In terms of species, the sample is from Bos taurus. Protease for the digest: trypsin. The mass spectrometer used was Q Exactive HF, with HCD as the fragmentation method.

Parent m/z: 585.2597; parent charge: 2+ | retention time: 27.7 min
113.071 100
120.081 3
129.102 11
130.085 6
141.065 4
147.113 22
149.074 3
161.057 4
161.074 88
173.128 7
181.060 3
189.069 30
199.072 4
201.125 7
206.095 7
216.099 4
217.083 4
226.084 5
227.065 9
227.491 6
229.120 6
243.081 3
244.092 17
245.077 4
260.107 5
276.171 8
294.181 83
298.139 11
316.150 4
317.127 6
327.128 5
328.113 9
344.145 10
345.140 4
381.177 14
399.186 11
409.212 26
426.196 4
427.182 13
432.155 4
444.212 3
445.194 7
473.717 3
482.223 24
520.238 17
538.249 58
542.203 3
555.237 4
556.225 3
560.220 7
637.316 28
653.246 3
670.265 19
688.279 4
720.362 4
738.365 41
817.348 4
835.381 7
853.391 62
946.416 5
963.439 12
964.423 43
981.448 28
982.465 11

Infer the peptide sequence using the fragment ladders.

At charge 2+, a precursor m/z of 585.2597 gives a neutral mass of 1168.505 Da.

Stepping through the y ions from the C-terminus, beginning from water plus a proton (19.018):
y1 147.113: +128.095 = K
y2 294.181: +147.068 = F
y3 409.212: +115.031 = D
y4 538.249: +129.037 = E
y5 637.316: +99.067 = V
y6 738.365: +101.049 = T
y7 853.391: +115.026 = D
y8 981.448: +128.057 = Q
From the final y ion to the whole peptide (MH+): 188.06 = perhaps G + M, or S + T (order unknown)

b ladder, read from the N-terminal end, beginning with a proton (1.007):
b2 189.069: +188.062 = perhaps G + M, or S + T (order unknown)
b3 317.127: +128.058 = Q
b4 432.155: +115.028 = D

These singly charged ions give only part of the sequence: [gap 188.062]QDTVEDFK.

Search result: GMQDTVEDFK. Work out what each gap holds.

GM accounts for the 188.062 gap (calc. 188.062).
The peptide's calculated mass is 1168.507 Da.

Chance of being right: 99%
Fragment assignments: imm F 120.081, y1-H2O 129.102, y1-NH3 130.085, y1 147.113, a2 161.074, internal-TV-CO 173.128, b2 189.069, internal-DT-H2O 199.072, internal-TV 201.125, internal-QD-CO 216.099, internal-DT 217.083, internal-ED-H2O 227.065, internal-VE 229.120, internal-QD 244.092, internal-ED 245.077, internal-MQ 260.107, y2-H2O 276.171, y2 294.181, internal-DTV-H2O 298.139, internal-DTV 316.150, b3 317.127, internal-QDT-H2O 327.128, internal-VED 344.145, internal-QDT 345.140, y3 409.212, b4 432.155, internal-DTVE 445.194, y8-H2O²⁺ 482.223, y4-H2O 520.238, y4 538.249, y5 637.316, y6-H2O 720.362, y6 738.365, y7-H2O 835.381, y7 853.391, y8-H2O 963.439, y8-NH3 964.423, y8 981.448